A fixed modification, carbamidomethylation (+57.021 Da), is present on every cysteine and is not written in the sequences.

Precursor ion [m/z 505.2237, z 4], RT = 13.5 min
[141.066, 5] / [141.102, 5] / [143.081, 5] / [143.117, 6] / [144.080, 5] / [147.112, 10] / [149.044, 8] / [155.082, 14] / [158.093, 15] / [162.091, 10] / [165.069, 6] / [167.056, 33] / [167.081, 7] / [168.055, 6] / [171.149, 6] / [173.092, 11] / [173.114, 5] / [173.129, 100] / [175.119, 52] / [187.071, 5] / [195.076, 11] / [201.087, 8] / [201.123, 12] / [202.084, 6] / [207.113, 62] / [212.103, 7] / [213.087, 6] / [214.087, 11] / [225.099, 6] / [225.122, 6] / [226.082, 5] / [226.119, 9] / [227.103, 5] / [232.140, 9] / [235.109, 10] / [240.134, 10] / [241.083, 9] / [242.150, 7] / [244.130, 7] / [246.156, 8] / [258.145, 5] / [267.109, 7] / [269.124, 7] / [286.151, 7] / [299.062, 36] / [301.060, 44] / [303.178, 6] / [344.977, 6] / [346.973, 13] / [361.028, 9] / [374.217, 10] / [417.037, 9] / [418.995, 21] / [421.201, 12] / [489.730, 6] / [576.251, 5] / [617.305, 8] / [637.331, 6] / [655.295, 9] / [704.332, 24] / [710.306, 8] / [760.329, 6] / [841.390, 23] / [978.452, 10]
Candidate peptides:
- SISFM[+15.9949]QSNEHHSNEAQR - 0.99
Elemental formula: C81H124N28O31S; Theoretical neutral mass: 2016.8708 Da; Error: -2.5 ppm; Intensity explained: 35%; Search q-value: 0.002; Precursor neutral mass: 2016.866 Da
Fragment matches: 173.129 a2, 175.119 y1, 704.332 y6, 841.390 y7, 158.093 y1-NH3, 421.201 y7²⁺, 201.123 b2, 978.452 y8, 374.217 y3, 617.305 y5, 286.151 y2-NH3, 303.178 y2, 489.730 y8²⁺

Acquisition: Enzymatic digestion was performed using trypsin. MS2 fragmentation method: HCD.